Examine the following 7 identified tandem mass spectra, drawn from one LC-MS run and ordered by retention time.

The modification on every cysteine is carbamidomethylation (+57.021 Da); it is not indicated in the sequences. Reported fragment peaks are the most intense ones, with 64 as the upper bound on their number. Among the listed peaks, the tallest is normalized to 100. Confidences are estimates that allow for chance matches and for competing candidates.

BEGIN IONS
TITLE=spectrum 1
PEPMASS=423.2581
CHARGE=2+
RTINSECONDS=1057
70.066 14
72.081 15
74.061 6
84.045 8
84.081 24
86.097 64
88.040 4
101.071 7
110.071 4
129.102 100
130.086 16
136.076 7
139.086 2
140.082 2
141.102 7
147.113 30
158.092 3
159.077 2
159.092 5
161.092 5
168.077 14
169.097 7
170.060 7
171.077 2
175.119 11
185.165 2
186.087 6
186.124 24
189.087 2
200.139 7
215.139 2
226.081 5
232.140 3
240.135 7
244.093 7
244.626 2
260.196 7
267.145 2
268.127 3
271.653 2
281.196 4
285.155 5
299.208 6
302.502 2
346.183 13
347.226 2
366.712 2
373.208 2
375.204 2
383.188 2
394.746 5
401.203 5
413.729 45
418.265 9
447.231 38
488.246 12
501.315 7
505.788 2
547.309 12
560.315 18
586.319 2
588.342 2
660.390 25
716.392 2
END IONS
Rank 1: GKLESALK
Conf.: high, 99%
Ion assignments:
147.113: y1
260.196: y2
418.265: y4
547.309: y5
660.390: y6
394.746: y7++
186.124: b2
299.208: b3
586.319: b6
129.102: y1-H2O
130.086: y1-NH3
169.097: b2-NH3
281.196: b3-H2O
401.203: int(LESA)
84.045: Imm-E-H2O
84.081: Imm-K-NH3
86.097: Imm-L/I
Likely interfering peptide: QGVLTNGR [z=2] - y1 175.119, b2 186.087, y2 232.140, b3 285.155, y3 346.183, y4 447.231, y5 560.315

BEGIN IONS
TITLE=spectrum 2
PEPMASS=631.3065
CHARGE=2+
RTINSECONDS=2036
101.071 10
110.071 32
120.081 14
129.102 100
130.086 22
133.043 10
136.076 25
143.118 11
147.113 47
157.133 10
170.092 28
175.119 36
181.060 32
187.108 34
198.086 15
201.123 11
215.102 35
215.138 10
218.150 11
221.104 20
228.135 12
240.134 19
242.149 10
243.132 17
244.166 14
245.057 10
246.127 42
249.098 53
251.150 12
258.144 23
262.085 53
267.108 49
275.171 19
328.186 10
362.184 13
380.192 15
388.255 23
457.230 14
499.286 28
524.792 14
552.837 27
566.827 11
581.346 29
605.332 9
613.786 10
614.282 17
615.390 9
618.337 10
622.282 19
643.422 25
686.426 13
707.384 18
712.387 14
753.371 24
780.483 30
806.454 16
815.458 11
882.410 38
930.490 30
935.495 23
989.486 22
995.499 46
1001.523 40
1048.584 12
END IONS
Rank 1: EHLECYAAIR
Conf.: fairly high, 90%
Ion assignments:
175.119: y1
753.371: y6
882.410: y7
995.499: y8
267.108: b2
380.192: b3
249.098: b2-H2O
362.184: b3-H2O
110.071: Imm-H
133.043: Imm-C(cam)
136.076: Imm-Y
Likely interfering peptide: NM[Oxidation]ADEANILQK [z=2] - y1 147.113, b2 262.085, y2 275.171, y3 388.255, y7 815.458, y8 930.490, y9 1001.523

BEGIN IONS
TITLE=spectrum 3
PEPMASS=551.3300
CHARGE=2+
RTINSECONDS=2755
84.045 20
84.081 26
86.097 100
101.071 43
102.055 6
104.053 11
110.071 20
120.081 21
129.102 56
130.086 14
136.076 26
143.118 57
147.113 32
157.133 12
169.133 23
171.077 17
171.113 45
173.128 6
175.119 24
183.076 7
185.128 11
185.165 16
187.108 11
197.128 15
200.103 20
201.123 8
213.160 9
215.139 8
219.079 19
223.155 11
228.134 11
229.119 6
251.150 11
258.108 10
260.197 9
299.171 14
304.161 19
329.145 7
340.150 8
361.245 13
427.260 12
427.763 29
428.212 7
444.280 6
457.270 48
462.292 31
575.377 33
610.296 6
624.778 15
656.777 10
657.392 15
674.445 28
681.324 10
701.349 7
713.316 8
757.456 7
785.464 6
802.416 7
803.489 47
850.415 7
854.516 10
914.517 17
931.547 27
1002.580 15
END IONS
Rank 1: VAQEVLTTLK
Conf.: high, 99%
Ion assignments:
147.113: y1
260.197: y2
361.245: y3
462.292: y4
575.377: y5
674.445: y6
803.489: y7
931.547: y8
1002.580: y9
171.113: b2
299.171: b3
428.212: b4
129.102: y1-H2O
130.086: y1-NH3
444.280: y4-H2O
914.517: y8-NH3
457.270: y8-H2O++
143.118: a2
185.165: int(VL-CO)
197.128: int(LT-H2O)
200.103: int(AQ)
201.123: int(EV-CO)
213.160: int(VL)
215.139: int(LT)
229.119: int(EV)
258.108: int(QE)
329.145: int(AQE)
84.045: Imm-E-H2O
84.081: Imm-K-NH3
86.097: Imm-L/I
101.071: Imm-Q
102.055: Imm-E

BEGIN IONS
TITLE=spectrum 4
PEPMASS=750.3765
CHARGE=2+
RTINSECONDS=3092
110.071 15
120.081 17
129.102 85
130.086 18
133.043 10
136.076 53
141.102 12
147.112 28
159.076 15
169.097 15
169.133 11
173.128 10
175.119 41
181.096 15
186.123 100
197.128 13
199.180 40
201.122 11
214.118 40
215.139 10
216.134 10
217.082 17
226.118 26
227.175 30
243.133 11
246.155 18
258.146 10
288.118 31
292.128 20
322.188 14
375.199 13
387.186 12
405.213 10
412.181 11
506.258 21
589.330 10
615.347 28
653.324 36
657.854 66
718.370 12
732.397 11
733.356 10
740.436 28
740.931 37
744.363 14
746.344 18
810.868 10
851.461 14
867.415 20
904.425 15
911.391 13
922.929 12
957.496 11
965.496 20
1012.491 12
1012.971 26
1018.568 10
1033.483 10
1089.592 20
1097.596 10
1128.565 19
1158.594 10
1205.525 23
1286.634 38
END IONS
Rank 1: NVGTYNVVFSQGSK
Conf.: high, 99%
Ion assignments:
147.112: y1
506.258: y5
653.324: y6
851.461: y8
965.496: y9
1128.565: y10
1286.634: y12
214.118: b2
129.102: y1-H2O
130.086: y1-NH3
216.134: y2-H2O
186.123: a2
258.146: int(VGT)
120.081: Imm-F
136.076: Imm-Y
Likely interfering peptide: ILYQLETGKGDEGEETIEAR [z=3] - y1 175.119, b2 227.175, y2 246.155, y3 375.199, y5 589.330, y6 718.370, y9 1033.483, y11 1205.525

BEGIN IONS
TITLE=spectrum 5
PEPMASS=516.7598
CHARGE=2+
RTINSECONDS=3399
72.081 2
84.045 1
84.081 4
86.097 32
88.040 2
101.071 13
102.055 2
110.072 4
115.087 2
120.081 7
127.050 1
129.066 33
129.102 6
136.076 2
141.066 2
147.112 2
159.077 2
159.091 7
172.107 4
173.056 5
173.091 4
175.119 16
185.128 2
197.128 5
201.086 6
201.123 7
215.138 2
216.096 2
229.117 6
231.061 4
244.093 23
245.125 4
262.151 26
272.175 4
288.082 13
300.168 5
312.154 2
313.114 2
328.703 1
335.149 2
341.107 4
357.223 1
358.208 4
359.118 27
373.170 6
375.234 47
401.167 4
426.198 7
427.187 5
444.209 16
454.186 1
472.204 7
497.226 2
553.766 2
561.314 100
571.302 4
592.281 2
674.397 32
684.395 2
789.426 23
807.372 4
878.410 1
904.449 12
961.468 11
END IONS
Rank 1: AGDDLWLSR
Conf.: high, 99%
Ion assignments:
175.119: y1
262.151: y2
375.234: y3
561.314: y4
674.397: y5
789.426: y6
904.449: y7
961.468: y8
129.066: b2
244.093: b3
359.118: b4
472.204: b5
245.125: y2-NH3
357.223: y3-H2O
358.208: y3-NH3
341.107: b4-H2O
101.071: a2
216.096: a3
444.209: a5
173.056: int(GD)
201.123: int(LS)
229.117: int(DL)
231.061: int(DD)
272.175: int(LW-CO)
288.082: int(GDD)
300.168: int(LW)
401.167: int(GDDL)
86.097: Imm-L/I
88.040: Imm-D
159.091: Imm-W

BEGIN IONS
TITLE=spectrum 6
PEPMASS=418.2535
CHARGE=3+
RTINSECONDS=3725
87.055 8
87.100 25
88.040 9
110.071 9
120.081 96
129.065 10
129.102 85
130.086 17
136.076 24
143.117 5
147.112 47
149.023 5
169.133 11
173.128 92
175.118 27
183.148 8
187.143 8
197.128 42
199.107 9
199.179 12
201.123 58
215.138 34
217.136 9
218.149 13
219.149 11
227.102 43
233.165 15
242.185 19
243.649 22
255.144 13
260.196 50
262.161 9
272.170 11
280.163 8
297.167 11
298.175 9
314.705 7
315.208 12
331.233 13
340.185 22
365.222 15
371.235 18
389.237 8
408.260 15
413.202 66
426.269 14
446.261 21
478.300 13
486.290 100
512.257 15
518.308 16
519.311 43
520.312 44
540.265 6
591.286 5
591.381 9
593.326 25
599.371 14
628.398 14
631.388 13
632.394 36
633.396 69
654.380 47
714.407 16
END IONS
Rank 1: KIPSLDLPEIK
Conf.: high, 99%
Ion assignments:
147.112: y1
260.196: y2
389.237: y3
486.290: y4
243.649: y4++
599.371: y5
714.407: y6
242.185: b2
426.269: b4
654.380: b6
129.102: y1-H2O
130.086: y1-NH3
408.260: b4-H2O
280.163: int(IPS-H2O)
298.175: int(IPS)
340.185: int(LPE)
413.202: int(PSLD)
88.040: Imm-D

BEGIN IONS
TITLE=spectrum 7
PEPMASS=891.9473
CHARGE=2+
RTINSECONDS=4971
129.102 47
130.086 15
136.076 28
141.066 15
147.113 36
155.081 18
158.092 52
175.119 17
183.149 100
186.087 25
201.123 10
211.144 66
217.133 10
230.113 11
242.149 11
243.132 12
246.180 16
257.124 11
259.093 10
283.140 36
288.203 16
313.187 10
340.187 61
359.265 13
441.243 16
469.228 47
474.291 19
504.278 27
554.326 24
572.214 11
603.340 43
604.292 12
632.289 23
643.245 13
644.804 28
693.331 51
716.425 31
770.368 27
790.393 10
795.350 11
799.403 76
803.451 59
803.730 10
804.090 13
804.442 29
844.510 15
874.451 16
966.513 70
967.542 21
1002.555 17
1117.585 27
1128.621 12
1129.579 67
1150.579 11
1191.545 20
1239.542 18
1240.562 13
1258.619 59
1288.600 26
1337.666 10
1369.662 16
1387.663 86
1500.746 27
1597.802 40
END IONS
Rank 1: NAPLEEYYSLEDLVK
Conf.: high, 99%
Ion assignments:
147.113: y1
246.180: y2
359.265: y3
474.291: y4
603.340: y5
716.425: y6
803.451: y7
966.513: y8
1129.579: y9
1258.619: y10
1387.663: y11
1500.746: y12
1597.802: y13
799.403: y13++
186.087: b2
283.140: b3
129.102: y1-H2O
130.086: y1-NH3
1369.662: y11-H2O
790.393: y13-H2O++
158.092: a2
183.149: int(PL-CO)
201.123: int(SL)
211.144: int(PL)
243.132: int(LE)
259.093: int(EE)
340.187: int(PLE)
469.228: int(PLEE)
632.289: int(PLEEY)
795.350: int(PLEEYY)
136.076: Imm-Y

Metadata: This one is from Nasonia vitripennis. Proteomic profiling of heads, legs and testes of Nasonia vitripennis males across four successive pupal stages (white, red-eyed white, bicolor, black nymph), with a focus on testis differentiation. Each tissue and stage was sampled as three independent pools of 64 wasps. Digestion protease: trypsin. Spectra were acquired on Q Exactive HF.